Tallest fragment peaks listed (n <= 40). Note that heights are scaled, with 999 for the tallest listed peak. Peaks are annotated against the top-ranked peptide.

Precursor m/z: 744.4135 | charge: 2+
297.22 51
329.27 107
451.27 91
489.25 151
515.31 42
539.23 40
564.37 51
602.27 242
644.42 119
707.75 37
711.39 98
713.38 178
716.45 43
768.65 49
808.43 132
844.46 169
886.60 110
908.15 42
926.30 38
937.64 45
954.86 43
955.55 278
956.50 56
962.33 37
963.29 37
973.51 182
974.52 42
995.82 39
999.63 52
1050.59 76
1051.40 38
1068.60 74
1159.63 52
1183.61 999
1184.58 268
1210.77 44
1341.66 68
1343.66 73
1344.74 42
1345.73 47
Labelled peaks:
329.27	y3 +PGR
489.25	y4 +C[Carbamidomethyl]
602.27	y5 +L
844.46	y7 +LE
973.51	y8 +E
515.31	b2 +[iTRAQ8plex]-PL
644.42	b3 +E
886.60	b5 +LE
999.63	b6 +L
1159.63	b7 +C[Carbamidomethyl]
713.38	y6-H2O
955.55	y8-H2O
1068.60	y9-H2O
974.52	y8 M+1
Candidate sequences:
  [iTRAQ8plex]-PLELELC[Carbamidomethyl]PGR, 99%
Chemical formula: C58[13C]7H110N17[15N]O19S
Monoisotopic mass: 1486.8121 Da
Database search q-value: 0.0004

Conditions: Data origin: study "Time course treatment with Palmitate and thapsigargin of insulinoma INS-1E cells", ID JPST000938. Taxon: Rattus rattus. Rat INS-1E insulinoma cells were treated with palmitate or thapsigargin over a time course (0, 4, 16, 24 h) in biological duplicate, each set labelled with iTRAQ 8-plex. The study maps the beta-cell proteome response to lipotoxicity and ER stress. Recorded for this sample: material: INS-1E insulinoma cells; strain: INS-1E. The proteins were cleaved with trypsin. Instrument and fragmentation method: LTQ Orbitrap Velos, CID. Expect fragment mass errors of up to 0.5 m/z.